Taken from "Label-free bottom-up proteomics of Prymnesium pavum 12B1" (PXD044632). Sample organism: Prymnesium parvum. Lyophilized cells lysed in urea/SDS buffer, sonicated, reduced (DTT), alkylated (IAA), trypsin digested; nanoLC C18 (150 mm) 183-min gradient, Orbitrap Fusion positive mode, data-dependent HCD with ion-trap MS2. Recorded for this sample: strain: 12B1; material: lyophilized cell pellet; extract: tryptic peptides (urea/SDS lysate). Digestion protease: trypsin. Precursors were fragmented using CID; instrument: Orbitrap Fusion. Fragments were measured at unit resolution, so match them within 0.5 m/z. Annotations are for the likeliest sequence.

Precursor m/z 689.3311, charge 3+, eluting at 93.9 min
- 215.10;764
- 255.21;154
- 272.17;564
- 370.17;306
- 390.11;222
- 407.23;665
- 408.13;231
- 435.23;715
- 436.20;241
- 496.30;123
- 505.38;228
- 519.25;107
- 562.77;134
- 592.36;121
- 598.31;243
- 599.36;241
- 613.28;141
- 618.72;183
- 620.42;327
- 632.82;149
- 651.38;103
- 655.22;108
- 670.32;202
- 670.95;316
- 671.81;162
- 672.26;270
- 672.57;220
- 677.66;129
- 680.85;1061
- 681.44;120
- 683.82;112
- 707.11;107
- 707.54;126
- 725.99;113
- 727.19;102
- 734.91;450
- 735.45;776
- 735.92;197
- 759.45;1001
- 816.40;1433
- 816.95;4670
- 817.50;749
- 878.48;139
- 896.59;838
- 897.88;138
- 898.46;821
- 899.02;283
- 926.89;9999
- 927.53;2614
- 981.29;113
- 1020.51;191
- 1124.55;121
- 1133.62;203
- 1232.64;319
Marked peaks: {"b2": 215.10, "b3": 272.17, "a4": 407.23, "b4": 435.23, "b4 13C": 436.20, "b5": 598.31, "y12^2": 670.32, "y14^2": 816.40, "y8-NH3": 896.59, "y16^2": 926.89}
Proposed sequence: DVGYYEDTPLSLNHALMK
Confidence in the match: 0.90
Could also be: none
Modified residues: none
Calculated monoisotopic mass: 2064.9826 Da
Precursor mass error: -5.4 ppm
Cleavages seen: 5 of 17
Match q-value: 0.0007
Organism: Prymnesium parvum
Observed mass: 2064.971 Da